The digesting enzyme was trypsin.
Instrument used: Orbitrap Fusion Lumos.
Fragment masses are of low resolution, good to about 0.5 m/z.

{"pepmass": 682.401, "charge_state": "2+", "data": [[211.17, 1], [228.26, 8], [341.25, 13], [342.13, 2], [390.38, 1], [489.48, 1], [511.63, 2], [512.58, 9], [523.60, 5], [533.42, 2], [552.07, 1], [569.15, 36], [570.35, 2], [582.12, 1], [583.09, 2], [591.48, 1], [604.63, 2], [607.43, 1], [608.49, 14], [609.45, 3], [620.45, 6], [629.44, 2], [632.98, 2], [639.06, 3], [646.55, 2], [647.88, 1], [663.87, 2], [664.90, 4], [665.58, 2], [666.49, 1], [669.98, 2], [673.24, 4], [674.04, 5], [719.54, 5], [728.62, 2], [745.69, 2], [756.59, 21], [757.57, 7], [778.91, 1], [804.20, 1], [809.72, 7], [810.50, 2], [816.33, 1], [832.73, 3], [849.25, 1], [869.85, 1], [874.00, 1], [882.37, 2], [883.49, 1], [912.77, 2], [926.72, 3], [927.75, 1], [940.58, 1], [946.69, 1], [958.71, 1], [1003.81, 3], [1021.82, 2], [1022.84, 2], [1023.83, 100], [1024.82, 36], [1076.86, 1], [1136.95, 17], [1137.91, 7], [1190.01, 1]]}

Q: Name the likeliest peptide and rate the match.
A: VQLPGLPEELIR
Estimated probability: 99%

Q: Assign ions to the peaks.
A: 1023.83 = y9 | 1024.82 = y9 13C | 569.15 = y10 2+ | 756.59 = y6 | 1136.95 = y10 | 608.49 = b6 | 341.25 = b3 | 512.58 = y9 2+ | 228.26 = b2 | 1137.91 = y10 13C | 757.57 = y6 13C | 926.72 = y8 | 609.45 = b6 13C | 927.75 = y8 13C

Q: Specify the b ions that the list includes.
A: b2, b3 and b6.

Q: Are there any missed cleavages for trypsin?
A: No.

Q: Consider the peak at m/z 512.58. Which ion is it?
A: The identity of the m/z 512.58 peak is y9 2+: the last 9 residues (PGLPEELIR), charge 2+.

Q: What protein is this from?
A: AAA+ ATPase domain-containing protein (SELMODRAFT_156952, D8SNM1), residues 45 to 56 (other genes whose proteins hold it: 1).